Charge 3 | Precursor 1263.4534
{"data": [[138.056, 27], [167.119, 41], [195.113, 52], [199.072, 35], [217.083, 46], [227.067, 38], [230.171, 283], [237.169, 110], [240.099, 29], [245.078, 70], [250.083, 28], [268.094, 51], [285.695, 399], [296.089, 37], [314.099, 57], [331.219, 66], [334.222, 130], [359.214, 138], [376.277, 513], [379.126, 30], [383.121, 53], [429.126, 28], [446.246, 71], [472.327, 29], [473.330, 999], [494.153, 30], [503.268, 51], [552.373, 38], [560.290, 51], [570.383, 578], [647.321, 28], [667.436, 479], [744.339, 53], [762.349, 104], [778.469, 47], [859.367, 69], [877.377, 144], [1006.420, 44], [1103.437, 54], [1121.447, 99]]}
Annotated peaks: -
Assignment: unidentified
Measured neutral mass: 3787.338 Da

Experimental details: Sample origin: Mus musculus. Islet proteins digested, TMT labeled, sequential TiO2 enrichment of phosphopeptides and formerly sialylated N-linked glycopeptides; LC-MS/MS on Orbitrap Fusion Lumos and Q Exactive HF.